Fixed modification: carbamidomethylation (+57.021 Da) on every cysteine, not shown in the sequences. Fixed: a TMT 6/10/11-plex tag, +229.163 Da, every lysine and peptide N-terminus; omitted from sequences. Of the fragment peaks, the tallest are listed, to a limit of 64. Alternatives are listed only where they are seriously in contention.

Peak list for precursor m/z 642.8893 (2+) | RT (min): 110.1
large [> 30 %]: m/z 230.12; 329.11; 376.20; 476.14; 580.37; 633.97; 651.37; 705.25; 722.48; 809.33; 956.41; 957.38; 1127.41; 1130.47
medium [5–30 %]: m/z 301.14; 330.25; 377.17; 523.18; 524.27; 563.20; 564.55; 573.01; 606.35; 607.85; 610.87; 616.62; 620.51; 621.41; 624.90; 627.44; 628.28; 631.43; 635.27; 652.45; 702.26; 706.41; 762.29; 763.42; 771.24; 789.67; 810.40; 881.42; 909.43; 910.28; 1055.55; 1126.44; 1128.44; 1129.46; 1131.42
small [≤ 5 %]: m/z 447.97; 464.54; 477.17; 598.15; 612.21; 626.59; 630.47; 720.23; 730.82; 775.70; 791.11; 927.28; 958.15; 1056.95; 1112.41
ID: VFSAAGFK, 0.99
Formula: C56[13C]8H99N11[15N]2O14 | Bond coverage: 7 of 7 | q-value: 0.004 | Precursor neutral mass: 1283.764 Da
Peak labels:
376.20: y1
523.18: y2
580.37: y3
651.37: y4
722.48: y5
809.33: y6
956.41: y7
329.11: b1
476.14: b2
563.20: b3
705.25: b5
762.29: b6
909.43: b7
301.14: a1
881.42: a7
633.97: precursor-H2O++
377.17: y1 iso1
477.17: b2 iso1
524.27: y2 iso1
652.45: y4 iso1
706.41: b5 iso1
810.40: y6 iso1
910.28: b7 iso1
957.38: y7 iso1

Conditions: The study covers Homo sapiens and Mus musculus. Conditions of this sample: material: hippocampus; tmt channels: Ubqln2 knockout and wild type littermates mixed; method: TMT10-plex SPS-MS3, Orbitrap Fusion; fraction: 11. Digestion of the proteins employed trypsin. Note that fragmentation was by CID. Fragment masses are of low resolution, good to about 0.5 m/z.